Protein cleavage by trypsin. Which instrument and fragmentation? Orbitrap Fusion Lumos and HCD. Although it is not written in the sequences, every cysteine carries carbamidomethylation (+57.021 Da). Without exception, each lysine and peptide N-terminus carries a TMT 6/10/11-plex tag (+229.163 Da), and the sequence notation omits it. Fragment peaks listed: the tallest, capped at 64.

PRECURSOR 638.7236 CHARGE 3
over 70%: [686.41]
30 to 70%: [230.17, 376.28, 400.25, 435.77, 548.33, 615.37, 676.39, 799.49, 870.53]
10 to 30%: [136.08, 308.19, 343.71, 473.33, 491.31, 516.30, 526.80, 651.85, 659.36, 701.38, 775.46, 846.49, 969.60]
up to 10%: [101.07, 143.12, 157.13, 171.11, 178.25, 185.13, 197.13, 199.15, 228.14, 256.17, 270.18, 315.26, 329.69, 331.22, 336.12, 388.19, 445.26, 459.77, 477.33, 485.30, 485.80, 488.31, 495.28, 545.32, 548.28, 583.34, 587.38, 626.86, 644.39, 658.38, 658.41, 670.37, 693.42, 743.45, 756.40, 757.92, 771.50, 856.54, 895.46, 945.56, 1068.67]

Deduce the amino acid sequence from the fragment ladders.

At charge 3+, a precursor m/z of 638.7236 gives a neutral mass of 1913.149 Da.

The y ladder begins at 19.018 (water plus a proton) and is read from the C-terminus:
y1 376.28: +357.26 = K(+229.16)
y2 491.31: +115.03 = D
y3 548.33: +57.02 = G
y4 676.39: +128.06 = Q
y5 775.46: +99.07 = V
y6 846.49: +71.03 = A
y7 945.56: +99.07 = V
Subtract the last y ion from the whole peptide (MH+): 968.60 = an unread stretch

b series from the N-terminal end, starting value H+ (1.007):
b1 331.22: +330.21 = T with the terminal +229.16
b2 445.26: +114.04 = N
b3 516.30: +71.04 = A
b4 615.37: +99.07 = V
b5 686.41: +71.04 = A
b6 799.49: +113.08 = L/I
b7 870.53: +71.04 = A
b8 969.60: +99.07 = V
b9 1068.67: +99.07 = V

The matching sequence is TNAVAIAVVAVQGDK, which has a calculated mass of 1913.135 Da. The steps do not tell L from I, so the letters chosen there are not shown by the ladders.

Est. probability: 99%
Matched peaks:
| m/z | ion |
|---|---|
| 376.28 | y1 |
| 491.31 | y2 |
| 548.33 | y3 |
| 676.39 | y4 |
| 775.46 | y5 |
| 846.49 | y6 |
| 945.56 | y7 |
| 331.22 | b1 |
| 445.26 | b2 |
| 516.30 | b3 |
| 615.37 | b4 |
| 686.41 | b5 |
| 799.49 | b6 |
| 870.53 | b7 |
| 969.60 | b8 |
| 1068.67 | b9 |
| 658.38 | y4-H2O |
| 659.36 | y4-NH3 |
| 329.69 | y4-H2O^2 |
| 488.31 | a3 |
| 587.38 | a4 |
| 658.41 | a5 |
| 771.50 | a6 |
| 143.12 | AV-CO internal |
| 157.13 | AI-CO internal |
| 171.11 | AV internal |
| 185.13 | AI internal |
| 199.15 | VV internal |
| 228.14 | VQ internal |
| 256.17 | AIA internal |
| 270.18 | AVV internal |
| 101.07 | immonium Q |
| 230.17 | whole tag |